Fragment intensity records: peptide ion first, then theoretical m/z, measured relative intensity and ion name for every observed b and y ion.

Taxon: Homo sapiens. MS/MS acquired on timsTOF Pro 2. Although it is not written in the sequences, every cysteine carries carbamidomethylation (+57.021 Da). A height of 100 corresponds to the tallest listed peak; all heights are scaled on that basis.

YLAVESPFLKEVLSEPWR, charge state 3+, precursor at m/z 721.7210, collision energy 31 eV
277.155	50	b2
348.192	67	b3
458.251	53	y3
587.294	41	y4
674.326	38	y5
745.419	85	b13^2
750.914	92	y12^2
787.410	44	y6
794.430	79	y13^2
858.951	38	y14^2
886.478	50	y7
908.486	47	y15^2
944.004	100	y16^2
1015.521	15	y8
1143.616	29	y9

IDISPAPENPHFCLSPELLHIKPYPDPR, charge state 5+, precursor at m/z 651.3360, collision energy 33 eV
272.172	96	y2
342.202	44	b3
429.234	57	b4
484.251	65	y4
526.287	100	b5
597.324	47	b6
744.367	66	y6
831.454	47	y14^2
872.462	61	y7
887.996	97	y15^2
1122.605	66	y9
1235.690	26	y10
1348.774	45	y11

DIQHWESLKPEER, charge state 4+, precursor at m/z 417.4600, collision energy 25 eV
265.632	32	y4^2
304.162	30	y2
329.680	31	y5^2
429.738	26	y7^2
433.204	33	y3
494.236	20	b4
494.259	32	y8^2
505.241	37	b8^2
530.257	100	y4
587.299	42	y9^2
655.828	49	y10^2
658.352	42	y5
680.315	14	b5
682.336	19	b11^2
771.436	14	y6
858.468	34	y7
896.390	28	b7
987.511	9	y8
1173.590	15	y9

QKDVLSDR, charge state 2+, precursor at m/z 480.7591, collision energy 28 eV
290.146	13	y2
377.178	37	y3
490.262	27	y4
584.340	9	b5
589.330	23	y5
671.372	7	b6
704.357	100	y6
786.399	5	b7
832.452	4	y7

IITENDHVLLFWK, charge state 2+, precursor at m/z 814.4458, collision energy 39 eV
227.175	50	b2
328.223	19	b3
333.192	85	y2
457.266	12	b4
480.261	100	y3
571.309	13	b5
593.345	63	y4
686.336	30	b6
706.429	69	y5
805.497	29	y6
823.394	46	b7
922.463	93	b8
942.556	33	y7
1035.547	51	b9
1057.583	15	y8
1148.631	37	b10
1171.626	25	y9
1295.699	37	b11
1300.668	20	y10
1401.716	35	y11
1481.779	21	b12
1514.800	19	y12

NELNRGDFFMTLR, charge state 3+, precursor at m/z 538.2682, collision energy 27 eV
244.093	85	b2
520.291	100	y4
571.792	79	y9^2
628.814	60	y10^2
667.360	59	y5
685.356	77	y11^2
814.428	22	y6
986.476	62	y8

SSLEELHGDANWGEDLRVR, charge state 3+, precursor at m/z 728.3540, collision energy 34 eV
272.190	13	y4^2
288.155	7	b3
417.198	26	b4
422.735	6	y7^2
430.288	6	y3
484.720	7	b9^2
515.775	12	y8^2
520.238	4	b10^2
543.373	15	y4
546.241	23	b5
572.797	9	y9^2
577.260	5	b11^2
608.315	24	y10^2
658.399	6	y5
659.325	4	b6
665.829	10	y11^2
694.339	100	y12^2
698.810	4	b13^2
762.869	86	y13^2
763.331	14	b14^2
787.442	1	y6
796.384	15	b7
819.411	24	y14^2
820.845	7	b15^2
844.464	7	y7
853.405	6	b8
883.932	16	y15^2
948.453	16	y16^2
955.437	10	b17^2
968.432	16	b9
1004.972	9	b18^2
1004.995	8	y17^2
1030.543	5	y8
1039.469	2	b10
1048.511	6	y18^2
1144.586	8	y9
1153.512	3	b11
1215.623	2	y10
1330.650	4	y11
1387.671	9	y12
1525.655	4	b14
1640.682	1	b15